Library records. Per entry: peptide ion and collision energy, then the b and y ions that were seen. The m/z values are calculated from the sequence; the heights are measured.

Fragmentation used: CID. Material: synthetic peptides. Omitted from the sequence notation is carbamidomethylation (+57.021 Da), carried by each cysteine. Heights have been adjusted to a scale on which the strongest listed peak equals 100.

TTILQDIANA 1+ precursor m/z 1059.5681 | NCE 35
BEGIN PEAKS
429.271 [5] <b4>
503.246 [3] <y5>
557.329 [13] <b5>
631.305 [15] <y6>
672.356 [43] <b6>
744.389 [30] <y7>
785.440 [71] <b7>
856.477 [93] <b8>
857.473 [23] <y8>
958.520 [11] <y9>
970.520 [100] <b9>
END PEAKS

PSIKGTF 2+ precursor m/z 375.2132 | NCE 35
BEGIN PEAKS
166.086 [45] <y1>
185.092 [27] <b2>
242.150 [6] <b5++>
267.134 [6] <y2>
292.674 [18] <b6++>
298.176 [8] <b3>
324.155 [5] <y3>
426.271 [10] <b4>
452.250 [19] <y4>
483.293 [3] <b5>
565.334 [79] <y5>
584.340 [34] <b6>
652.366 [100] <y6>
END PEAKS

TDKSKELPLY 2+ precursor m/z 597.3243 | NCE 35
BEGIN PEAKS
182.081 [8] <y1>
217.082 [6] <b2>
295.165 [10] <y2>
345.177 [4] <b3>
392.218 [23] <y3>
401.719 [1] <b7++>
425.239 [2] <y7++>
432.209 [6] <b4>
450.245 [11] <b8++>
489.287 [37] <y8++>
505.302 [15] <y4>
506.787 [100] <b9++>
546.800 [8] <y9++>
560.304 [6] <b5>
634.345 [3] <y5>
689.346 [6] <b6>
762.440 [4] <y6>
802.430 [29] <b7>
849.472 [18] <y7>
899.483 [7] <b8>
977.567 [6] <y8>
1012.567 [15] <b9>
END PEAKS

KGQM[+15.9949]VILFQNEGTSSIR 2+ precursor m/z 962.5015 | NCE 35
BEGIN PEAKS
375.235 [6] <y3>
462.267 [12] <y4>
560.286 [6] <b5>
588.316 [12] <b10++>
620.336 [31] <y6>
673.370 [19] <b6>
749.379 [6] <y7>
786.454 [25] <b7>
863.422 [25] <y8>
869.943 [31] <y15++>
898.454 [38] <y16++>
933.523 [19] <b8>
991.480 [38] <y9>
1061.581 [6] <b9>
1138.549 [75] <y10>
1251.633 [100] <y11>
1304.667 [6] <b11>
1364.717 [44] <y12>
1463.785 [19] <y13>
1610.821 [6] <y14>
END PEAKS

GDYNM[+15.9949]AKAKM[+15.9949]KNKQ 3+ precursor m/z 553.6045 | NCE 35
BEGIN PEAKS
396.723 [2] <y6++>
432.242 [4] <y7++>
496.289 [100] <y8++>
498.234 [4] <b9++>
517.309 [2] <y4>
597.197 [2] <b5>
605.326 [8] <y10++>
662.347 [16] <y11++>
664.345 [4] <y5>
692.821 [2] <b12++>
743.879 [18] <y12++>
756.869 [46] <b13++>
END PEAKS